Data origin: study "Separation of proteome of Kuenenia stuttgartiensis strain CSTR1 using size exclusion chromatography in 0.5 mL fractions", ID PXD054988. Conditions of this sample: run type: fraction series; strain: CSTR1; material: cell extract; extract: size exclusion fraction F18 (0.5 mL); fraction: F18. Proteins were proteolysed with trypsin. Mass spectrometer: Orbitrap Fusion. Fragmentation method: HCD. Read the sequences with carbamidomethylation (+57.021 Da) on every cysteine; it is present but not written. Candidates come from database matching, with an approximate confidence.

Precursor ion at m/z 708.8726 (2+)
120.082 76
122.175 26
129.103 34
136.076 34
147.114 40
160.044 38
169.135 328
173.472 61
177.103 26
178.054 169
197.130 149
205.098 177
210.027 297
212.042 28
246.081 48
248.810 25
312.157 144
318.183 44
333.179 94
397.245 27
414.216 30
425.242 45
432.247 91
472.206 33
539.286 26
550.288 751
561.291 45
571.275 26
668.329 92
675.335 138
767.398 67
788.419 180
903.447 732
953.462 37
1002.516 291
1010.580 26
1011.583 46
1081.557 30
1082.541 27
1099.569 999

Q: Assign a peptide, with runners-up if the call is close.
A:
1) FGIPVDLNEVGEK: 99%

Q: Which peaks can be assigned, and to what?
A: immonium F (120.082); y1-H2O+ (129.103); y1+ (147.114); internal PV-CO (169.135); a2+ (177.103); internal PV (197.130); b2+ (205.098); internal PVD (312.157); b3+ (318.183); y3+ (333.179); internal IPVD (425.242); y4+ (432.247); internal DLNE (472.206); internal PVDLN (539.286); y10++ (550.288); y5+ (561.291); internal PVDLNE (668.329); y6+ (675.335); y7+ (788.419); y8+ (903.447); y9+ (1002.516); y10-H2O+ (1081.557); y10-NH3+ (1082.541); y10+ (1099.569)

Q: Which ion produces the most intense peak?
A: m/z 1099.569: y10+, the last 10 residues (PVDLNEVGEK), charge 1+.